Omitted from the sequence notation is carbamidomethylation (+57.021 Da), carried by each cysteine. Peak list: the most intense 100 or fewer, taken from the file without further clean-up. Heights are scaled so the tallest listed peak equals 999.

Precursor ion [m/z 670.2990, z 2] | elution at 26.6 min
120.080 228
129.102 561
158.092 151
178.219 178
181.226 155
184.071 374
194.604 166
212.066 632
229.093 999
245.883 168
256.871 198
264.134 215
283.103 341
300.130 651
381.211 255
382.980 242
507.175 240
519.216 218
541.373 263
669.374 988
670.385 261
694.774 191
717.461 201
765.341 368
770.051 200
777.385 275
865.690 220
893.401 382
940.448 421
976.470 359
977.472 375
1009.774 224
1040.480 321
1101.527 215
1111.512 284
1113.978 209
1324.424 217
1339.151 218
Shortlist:
1. NNAFQM(ox)EDLNK 0.90
Mods: oxidation on M6; Chemical formula: C55H86N16O21S; Precursor error: -3.0 ppm; Explained intensity: 45%; Backbone bonds with an ion: 4 of 10; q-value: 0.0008; Protein: ECF subfamily RNA polymerase sigma-24 subunit (Fjoh_2752, A5FG87); Location: 91-101; Organism: Flavobacterium johnsoniae; Neutral mass: 1338.583 Da
Marked peaks:
  120.08 imm. F
  129.10 y1-H2O
  212.07 b2-NH3
  229.09 b2
  283.10 b3-NH3
  300.13 b3
  765.34 y6
  893.40 y7
  976.47 y8-CH4SO
  977.47 y8-CH4SO iso1
  1040.48 y8
  1111.51 y9

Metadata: The sample comes from Flavobacterium johnsoniae UW101. Sample conditions: strain: UW101; extract: SDS-PAGE gel bands, trypsin digest. Peptides were produced with trypsin as the protease. Spectra from Orbitrap Fusion Lumos.